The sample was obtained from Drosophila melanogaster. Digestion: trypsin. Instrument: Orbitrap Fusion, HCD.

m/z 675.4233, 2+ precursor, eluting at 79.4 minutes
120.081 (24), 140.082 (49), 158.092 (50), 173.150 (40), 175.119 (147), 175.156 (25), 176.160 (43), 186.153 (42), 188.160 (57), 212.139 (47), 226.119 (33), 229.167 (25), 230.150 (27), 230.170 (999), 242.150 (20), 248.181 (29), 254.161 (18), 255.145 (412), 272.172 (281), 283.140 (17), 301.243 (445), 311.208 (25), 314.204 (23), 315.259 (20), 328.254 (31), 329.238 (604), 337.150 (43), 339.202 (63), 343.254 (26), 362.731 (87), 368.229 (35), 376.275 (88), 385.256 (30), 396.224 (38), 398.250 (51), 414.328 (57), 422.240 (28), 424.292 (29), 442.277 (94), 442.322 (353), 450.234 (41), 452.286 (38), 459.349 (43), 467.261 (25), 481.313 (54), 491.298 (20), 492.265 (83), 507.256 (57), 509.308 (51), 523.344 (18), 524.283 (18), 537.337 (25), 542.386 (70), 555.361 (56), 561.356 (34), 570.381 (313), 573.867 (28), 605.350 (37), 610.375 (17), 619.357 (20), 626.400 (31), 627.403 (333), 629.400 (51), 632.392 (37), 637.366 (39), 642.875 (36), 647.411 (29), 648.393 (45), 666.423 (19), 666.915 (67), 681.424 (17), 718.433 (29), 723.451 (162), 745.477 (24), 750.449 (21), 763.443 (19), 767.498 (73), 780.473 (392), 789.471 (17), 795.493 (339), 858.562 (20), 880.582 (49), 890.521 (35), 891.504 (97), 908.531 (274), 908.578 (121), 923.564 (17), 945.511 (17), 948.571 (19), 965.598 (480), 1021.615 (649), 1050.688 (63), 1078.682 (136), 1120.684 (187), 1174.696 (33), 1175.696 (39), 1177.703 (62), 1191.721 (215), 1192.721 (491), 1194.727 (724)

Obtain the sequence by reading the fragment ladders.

With m/z 675.4233 and charge 2+, the precursor has a neutral mass of 1348.832 Da.

Here is the y series, read from the C-terminus and starting from water plus a proton (19.018):
y1 175.119: +156.101 = R
y2 272.172: +97.053 = P
y3 385.256: +113.084 = L/I
y4 442.277: +57.021 = G
y5 555.361: +113.084 = L/I
y6 626.400: +71.039 = A
y7 723.451: +97.051 = P
y8 780.473: +57.022 = G
y9 908.531: +128.058 = Q
y10 1021.615: +113.084 = L/I
Spacing between the final y ion and MH+: 328.22 = V with the terminal +229.16

For the b series, read from the N-terminus and start from a proton (1.007):
b1 329.238: +328.231 = V with the terminal +229.16
b2 442.322: +113.084 = L/I
b3 570.381: +128.059 = Q
b4 627.403: +57.022 = G
b6 795.493: +168.090 = a gap (could be A + P, in either order)
b7 908.578: +113.085 = L/I
b8 965.598: +57.020 = G
b9 1078.682: +113.084 = L/I
Last b ion to MH+ minus water: 253.15 = a gap (could be P + R, in either order)

With a calculated mass of 1348.839 Da, [TMT6plex]-VLQGPALGIPR is the matched peptide. The masses do not tell L from I, so that choice is not read from the ladders.

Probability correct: 90%
What each peak is: y1 (175.119), y2 (272.172), y3 (385.256), y4 (442.277), y5 (555.361), y6 (626.400), y7 (723.451), y8 (780.473), y9 (908.531), y10 (1021.615), b1 (329.238), b2 (442.322), b3 (570.381), b4 (627.403), b6 (795.493), b7 (908.578), b8 (965.598), b9 (1078.682), y1-NH3 (158.092), y2-H2O (254.161), y2-NH3 (255.145), y3-NH3 (368.229), y8-NH3 (763.443), y9-NH3 (891.504), b4-NH3 (610.375), b8-NH3 (948.571), a1 (301.243), a2 (414.328), a3 (542.386), a6 (767.498), a7 (880.582), a9 (1050.688), parent-H2O 2+ (666.423), parent-NH3 2+ (666.915), internal-GPA (226.119), internal-LQ (242.150), internal-QGP (283.140), internal-GPAL (339.202), internal-LQGP (396.224), internal-PALGI (452.286), tag ion (230.170)